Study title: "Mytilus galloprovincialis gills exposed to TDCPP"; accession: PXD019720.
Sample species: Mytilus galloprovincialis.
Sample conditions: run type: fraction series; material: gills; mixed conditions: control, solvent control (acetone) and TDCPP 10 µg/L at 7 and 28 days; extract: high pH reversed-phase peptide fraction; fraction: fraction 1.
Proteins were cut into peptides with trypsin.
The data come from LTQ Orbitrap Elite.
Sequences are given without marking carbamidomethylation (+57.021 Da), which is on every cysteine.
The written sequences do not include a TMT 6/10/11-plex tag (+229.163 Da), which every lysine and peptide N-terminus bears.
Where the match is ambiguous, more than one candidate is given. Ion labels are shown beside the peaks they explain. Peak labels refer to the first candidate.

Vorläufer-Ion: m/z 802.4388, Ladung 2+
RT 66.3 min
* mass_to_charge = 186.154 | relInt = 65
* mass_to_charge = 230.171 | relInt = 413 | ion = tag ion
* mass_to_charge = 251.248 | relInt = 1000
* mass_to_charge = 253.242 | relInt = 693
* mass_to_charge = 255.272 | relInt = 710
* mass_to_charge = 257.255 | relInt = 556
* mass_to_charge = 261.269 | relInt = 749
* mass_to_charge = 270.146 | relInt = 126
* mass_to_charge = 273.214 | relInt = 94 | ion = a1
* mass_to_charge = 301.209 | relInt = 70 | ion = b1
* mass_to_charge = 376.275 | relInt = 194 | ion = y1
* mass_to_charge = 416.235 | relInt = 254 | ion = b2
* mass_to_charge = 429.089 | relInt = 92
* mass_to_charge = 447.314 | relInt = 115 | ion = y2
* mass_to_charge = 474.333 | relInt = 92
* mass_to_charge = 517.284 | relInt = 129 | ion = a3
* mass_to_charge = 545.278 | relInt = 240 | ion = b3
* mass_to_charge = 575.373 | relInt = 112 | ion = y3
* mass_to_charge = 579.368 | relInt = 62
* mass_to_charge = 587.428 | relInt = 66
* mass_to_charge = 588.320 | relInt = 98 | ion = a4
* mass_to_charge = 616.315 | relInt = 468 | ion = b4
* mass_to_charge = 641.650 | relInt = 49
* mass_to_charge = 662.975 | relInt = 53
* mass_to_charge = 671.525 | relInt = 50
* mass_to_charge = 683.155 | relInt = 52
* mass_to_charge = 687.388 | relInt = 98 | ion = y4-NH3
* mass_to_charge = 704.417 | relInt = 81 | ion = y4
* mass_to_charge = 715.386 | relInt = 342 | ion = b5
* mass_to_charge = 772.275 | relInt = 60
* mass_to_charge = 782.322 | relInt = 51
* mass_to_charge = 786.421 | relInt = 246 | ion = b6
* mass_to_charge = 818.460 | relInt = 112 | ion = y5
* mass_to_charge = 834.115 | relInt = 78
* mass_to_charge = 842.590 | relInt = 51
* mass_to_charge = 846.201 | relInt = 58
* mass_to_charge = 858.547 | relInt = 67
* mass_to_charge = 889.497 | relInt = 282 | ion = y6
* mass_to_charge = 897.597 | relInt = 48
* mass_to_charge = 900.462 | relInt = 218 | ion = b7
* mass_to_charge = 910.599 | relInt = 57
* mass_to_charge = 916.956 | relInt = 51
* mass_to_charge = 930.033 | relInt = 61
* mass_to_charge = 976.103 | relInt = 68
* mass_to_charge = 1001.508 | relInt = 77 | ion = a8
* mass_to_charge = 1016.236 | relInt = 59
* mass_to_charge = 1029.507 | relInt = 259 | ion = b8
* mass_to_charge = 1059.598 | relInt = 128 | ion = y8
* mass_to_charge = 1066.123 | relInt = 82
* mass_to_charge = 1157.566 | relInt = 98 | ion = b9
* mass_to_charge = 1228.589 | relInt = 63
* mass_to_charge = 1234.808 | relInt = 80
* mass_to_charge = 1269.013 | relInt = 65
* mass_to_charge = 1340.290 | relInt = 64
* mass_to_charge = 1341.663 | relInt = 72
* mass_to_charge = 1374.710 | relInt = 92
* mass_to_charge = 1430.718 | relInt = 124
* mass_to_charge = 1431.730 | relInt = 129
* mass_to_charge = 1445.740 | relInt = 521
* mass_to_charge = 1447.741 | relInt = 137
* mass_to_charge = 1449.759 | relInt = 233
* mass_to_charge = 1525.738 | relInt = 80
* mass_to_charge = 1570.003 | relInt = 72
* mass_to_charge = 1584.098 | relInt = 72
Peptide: ADEAVANEQAK [very strong, 99%]
Explained intensity: 37%
Protein match: Dynein heavy chain, axonemal (MGAL_10B002920, A0A8B6BVQ6)
Observed mass: 1602.863 Da
Stretches of unproven order: none